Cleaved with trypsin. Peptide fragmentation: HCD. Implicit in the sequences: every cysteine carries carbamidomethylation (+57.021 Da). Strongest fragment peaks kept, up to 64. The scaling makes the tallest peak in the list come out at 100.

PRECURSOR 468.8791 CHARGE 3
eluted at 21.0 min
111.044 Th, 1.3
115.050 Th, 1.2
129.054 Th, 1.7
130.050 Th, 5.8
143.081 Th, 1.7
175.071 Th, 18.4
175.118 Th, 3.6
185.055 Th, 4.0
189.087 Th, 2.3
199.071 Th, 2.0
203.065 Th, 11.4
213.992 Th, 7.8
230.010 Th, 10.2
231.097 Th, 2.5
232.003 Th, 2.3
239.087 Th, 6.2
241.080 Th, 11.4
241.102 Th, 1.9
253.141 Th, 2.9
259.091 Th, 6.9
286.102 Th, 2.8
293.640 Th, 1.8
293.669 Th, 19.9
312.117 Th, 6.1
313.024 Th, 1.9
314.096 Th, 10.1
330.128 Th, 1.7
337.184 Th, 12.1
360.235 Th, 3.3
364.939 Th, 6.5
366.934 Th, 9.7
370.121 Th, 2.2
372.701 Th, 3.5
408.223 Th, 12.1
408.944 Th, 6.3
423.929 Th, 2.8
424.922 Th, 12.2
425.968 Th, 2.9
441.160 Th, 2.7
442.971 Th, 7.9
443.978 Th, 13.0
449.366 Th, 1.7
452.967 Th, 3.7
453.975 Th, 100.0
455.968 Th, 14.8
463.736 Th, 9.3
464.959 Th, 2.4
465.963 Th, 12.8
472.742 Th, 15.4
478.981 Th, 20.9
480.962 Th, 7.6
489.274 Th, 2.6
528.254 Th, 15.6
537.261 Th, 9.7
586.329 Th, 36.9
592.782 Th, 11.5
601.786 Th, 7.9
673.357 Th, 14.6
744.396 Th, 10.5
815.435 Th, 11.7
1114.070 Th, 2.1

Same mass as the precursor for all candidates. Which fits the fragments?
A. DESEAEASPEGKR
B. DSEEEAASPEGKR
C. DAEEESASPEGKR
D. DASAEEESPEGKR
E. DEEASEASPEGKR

B

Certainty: 99%
What each peak is: y5 (586.33), y5(2+) (293.67), a2 (175.07), y10-H2O(2+) (528.25), y9(2+) (472.74), y6 (673.36), y6(2+) (337.18), y8(2+) (408.22), y8 (815.44), y11-H2O(2+) (592.78), b2 (203.07), internal EE-H2O (241.08), y7 (744.40), b3-H2O (314.10), y10(2+) (537.26), y9-H2O(2+) (463.74), y11(2+) (601.79), internal EE (259.09), internal EEA-H2O (312.12), b2-H2O (185.06), y1 (175.12), y7(2+) (372.70), y3 (360.24), y4 (489.27), internal EE-CO (231.10), internal AA (143.08), internal EEA (330.13)